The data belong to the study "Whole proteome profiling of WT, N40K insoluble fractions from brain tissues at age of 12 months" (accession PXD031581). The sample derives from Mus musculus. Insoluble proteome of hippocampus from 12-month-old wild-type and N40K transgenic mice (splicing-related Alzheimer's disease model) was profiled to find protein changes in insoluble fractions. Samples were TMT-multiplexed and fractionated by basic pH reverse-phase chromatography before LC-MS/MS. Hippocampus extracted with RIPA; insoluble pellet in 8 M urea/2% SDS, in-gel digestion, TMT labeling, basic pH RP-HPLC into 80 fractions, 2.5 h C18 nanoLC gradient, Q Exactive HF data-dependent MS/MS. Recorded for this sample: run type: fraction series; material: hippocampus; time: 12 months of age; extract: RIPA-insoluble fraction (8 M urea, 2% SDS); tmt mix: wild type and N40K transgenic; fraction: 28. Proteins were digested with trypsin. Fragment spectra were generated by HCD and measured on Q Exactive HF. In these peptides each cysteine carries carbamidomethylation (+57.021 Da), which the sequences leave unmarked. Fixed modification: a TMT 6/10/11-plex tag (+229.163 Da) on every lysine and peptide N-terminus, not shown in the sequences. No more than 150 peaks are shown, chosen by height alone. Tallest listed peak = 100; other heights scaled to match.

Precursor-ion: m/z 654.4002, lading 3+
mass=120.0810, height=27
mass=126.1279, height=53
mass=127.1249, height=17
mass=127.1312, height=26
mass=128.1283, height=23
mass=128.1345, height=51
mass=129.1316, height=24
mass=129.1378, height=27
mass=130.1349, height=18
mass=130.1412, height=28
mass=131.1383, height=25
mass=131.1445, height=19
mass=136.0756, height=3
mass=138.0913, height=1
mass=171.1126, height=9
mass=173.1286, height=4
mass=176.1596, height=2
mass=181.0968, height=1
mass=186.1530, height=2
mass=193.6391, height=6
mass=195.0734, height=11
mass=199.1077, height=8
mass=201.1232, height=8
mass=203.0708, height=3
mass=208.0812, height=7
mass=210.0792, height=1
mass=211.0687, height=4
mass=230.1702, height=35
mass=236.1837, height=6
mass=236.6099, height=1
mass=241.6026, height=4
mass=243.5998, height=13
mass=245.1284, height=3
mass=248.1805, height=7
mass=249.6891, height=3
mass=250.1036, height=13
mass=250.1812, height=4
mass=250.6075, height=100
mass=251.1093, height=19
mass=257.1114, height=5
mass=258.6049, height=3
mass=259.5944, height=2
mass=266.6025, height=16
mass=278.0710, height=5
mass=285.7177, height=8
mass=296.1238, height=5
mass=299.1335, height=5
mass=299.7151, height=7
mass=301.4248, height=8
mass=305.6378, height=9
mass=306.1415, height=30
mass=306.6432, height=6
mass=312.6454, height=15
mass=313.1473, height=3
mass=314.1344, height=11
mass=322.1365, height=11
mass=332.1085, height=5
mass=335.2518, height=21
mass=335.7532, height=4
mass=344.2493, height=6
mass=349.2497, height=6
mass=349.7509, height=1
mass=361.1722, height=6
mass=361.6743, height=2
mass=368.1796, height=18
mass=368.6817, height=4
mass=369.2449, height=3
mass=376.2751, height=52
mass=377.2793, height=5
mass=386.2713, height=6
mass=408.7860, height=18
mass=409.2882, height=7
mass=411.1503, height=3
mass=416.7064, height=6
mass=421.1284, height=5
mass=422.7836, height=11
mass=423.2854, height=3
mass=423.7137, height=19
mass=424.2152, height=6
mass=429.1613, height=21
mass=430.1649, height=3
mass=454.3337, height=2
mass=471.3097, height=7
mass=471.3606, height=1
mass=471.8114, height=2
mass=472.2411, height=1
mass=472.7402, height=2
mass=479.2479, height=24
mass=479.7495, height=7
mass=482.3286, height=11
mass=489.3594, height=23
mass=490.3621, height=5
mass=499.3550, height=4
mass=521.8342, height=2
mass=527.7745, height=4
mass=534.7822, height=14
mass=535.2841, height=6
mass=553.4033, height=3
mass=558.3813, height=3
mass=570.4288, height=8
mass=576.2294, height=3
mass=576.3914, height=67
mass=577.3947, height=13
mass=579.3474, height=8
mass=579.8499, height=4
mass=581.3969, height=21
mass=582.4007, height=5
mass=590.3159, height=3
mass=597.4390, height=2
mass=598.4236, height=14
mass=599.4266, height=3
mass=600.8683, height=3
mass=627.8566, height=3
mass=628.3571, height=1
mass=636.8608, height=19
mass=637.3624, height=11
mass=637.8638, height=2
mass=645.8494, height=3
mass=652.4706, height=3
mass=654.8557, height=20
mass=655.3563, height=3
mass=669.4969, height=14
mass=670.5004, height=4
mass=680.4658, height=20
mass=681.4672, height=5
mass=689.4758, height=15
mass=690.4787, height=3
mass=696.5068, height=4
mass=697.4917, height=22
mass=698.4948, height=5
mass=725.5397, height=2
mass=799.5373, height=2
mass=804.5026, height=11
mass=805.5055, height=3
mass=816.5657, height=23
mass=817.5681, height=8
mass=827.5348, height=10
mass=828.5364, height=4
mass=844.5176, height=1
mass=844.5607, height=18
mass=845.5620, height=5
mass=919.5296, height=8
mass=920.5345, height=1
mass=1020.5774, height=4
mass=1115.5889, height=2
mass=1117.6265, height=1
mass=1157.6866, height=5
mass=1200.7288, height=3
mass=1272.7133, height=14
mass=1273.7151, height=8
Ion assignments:
y1 +K	376.28
y2 +L	489.36
y3 +S	576.39
y4 +I	689.48
y5 +D	804.50
y6 +D	919.53
y7 +T	1020.58
y8 +P	1117.63
b1 +R	386.27
b1++	193.64
b2 +L	499.36
b2++	250.18
b3 +V	598.42
b3++	299.72
b4 +V	697.49
b4++	349.25
b5 +F	844.56
b5++	422.78
b6++ +P	471.31
b7++ +T	521.83
b8 +D	1157.69
b8++	579.35
b9 +D	1272.71
b9++	636.86
y3-H2O	558.38
b2-NH3	482.33
b3-NH3	581.40
b4-NH3	680.47
b5-NH3	827.53
b9-H2O++	627.86
a2	471.36
a3	570.43
a4	669.50
a5	816.57
internal-PT-CO	171.11
internal-IS-CO	173.13
internal-PT-H2O	181.10
internal-PT	199.11
internal-IS	201.12
internal-FP	245.13
internal-PTD-H2O	296.12
internal-PTD	314.13
internal-TDD	332.11
internal-PTDD	429.16
F immonium	120.08
intact tag	230.17
reporter ion	126.13
reporter ion	127.12
reporter ion	127.13
reporter ion	128.13
reporter ion	128.13
reporter ion	129.13
reporter ion	129.14
reporter ion	130.13
reporter ion	130.14
reporter ion	131.14
reporter ion	131.14
b4++ isotope	349.75
y1 isotope	377.28
b5++ isotope	423.29
internal-PTDD isotope	430.16
b6++ isotope	471.81
y2 isotope	490.36
y3 isotope	577.39
b8++ isotope	579.85
b3-NH3 isotope	582.40
b3 isotope	599.43
b9-H2O++ isotope	628.36
b9++ isotope	637.36
b9++ 2nd isotope	637.86
a4 isotope	670.50
b4-NH3 isotope	681.47
y4 isotope	690.48
b4 isotope	698.49
y5 isotope	805.51
a5 isotope	817.57
b5-NH3 isotope	828.54
b5 isotope	845.56
y6 isotope	920.53
b9 isotope	1273.72
Ranking:
- RLVVFPTDDISLK (prob. 99%)
Modified residues: only the fixed ones | Theoretical neutral mass: 1960.1763 Da | Error: +1.3 ppm | Cleavages seen: 12 of 12 | Order taken from the database: none